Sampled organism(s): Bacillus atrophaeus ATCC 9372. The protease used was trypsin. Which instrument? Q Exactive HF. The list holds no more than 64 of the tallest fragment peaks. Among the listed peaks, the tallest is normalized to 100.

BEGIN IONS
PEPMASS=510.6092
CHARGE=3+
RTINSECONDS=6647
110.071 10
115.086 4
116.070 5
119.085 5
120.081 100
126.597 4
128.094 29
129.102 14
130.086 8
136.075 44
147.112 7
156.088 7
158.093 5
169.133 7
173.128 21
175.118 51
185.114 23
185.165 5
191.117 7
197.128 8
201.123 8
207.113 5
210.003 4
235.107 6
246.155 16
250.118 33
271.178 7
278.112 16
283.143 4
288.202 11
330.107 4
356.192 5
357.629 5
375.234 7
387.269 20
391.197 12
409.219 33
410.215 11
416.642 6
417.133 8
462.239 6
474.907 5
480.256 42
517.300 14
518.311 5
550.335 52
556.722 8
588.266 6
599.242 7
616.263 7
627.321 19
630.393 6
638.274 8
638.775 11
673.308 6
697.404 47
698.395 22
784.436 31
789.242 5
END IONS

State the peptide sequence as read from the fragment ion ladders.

Taking the precursor at m/z 510.6092 with its charge of 3+, we get a neutral mass of 1528.806 Da.

y-ion ladder, read starting at the C-terminus, from H2O plus a proton (19.018):
y1 175.118: +156.100 = R
y2 288.202: +113.084 = L/I
y3 387.269: +99.067 = V
y4 550.335: +163.066 = Y
y5 697.404: +147.069 = F
y6 784.436: +87.032 = S
Last y ion to MH+: 745.38 = an unread stretch

From the N-terminus, the b series, with one proton (1.007) as its origin:
b2 278.112: +277.105 = maybe N + Y; order not shown
b3 391.197: +113.085 = L/I
b4 462.239: +71.042 = A

Between the cleavages of b 462.239 and y 784.436, by the precursor mass: 284.15 = maybe F + H, or Q + R; order not shown

Together the steps give [gap 277.105]LA[gap 284.15]SFYVLR, with each open stretch written as its mass. L = Leu or Ile.

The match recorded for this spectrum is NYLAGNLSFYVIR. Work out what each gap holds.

277.105 Da is NY, whose residues add up to 277.106.
284.15 Da is GNL, whose residues add up to 284.148.
Peptide mass: 1528.804 Da (calculated).

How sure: firm
Fragment matches: 120.081 -> F immonium, 136.075 -> Y immonium, 158.093 -> y(1)-NH3, 173.128 -> int(LS-CO), 175.118 -> y(1), 201.123 -> int(LS), 207.113 -> int(SF-CO), 235.107 -> int(SF), 250.118 -> a(2), 271.178 -> y(2)-NH3, 278.112 -> b(2), 288.202 -> y(2), 356.192 -> int(LAGN), 387.269 -> y(3), 391.197 -> b(3), 462.239 -> b(4), 550.335 -> y(4), 616.263 -> b(6)-NH3, 697.404 -> y(5), 784.436 -> y(6)